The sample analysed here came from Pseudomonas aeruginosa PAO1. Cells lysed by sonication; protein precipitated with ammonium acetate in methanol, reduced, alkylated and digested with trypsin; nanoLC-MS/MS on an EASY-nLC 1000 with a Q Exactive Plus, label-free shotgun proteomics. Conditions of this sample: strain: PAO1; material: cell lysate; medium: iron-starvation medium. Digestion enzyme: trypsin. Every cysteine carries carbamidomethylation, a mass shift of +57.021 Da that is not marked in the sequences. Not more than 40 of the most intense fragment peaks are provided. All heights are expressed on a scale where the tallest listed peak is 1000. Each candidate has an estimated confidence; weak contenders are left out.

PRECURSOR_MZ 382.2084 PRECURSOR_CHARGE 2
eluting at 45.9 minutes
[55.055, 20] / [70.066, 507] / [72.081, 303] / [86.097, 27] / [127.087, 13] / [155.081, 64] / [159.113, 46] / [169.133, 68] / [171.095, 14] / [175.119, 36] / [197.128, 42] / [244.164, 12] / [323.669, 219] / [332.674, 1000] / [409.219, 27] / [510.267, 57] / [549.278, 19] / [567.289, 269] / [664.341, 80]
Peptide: VPGTSFR [0.99]
Formula: C34H54N10O10; Monoisotopic mass: 762.4024 Da; Mass error: -0.2 ppm; Cleavages seen: 5 of 6; Protein's organism: Pseudomonas aeruginosa; Residues whose order the peaks leave open: S5-F6
Labelled peaks: 175.119 (y1), 409.219 (y3), 510.267 (y4), 567.289 (y5), 664.341 (y6), 332.674 (y6^2+), 197.128 (b2), 549.278 (y5-H2O), 323.669 (y6-H2O^2+), 169.133 (a2), 127.087 (internal PG-CO), 155.081 (internal PG), 70.066 (Imm-P), 72.081 (Imm-V)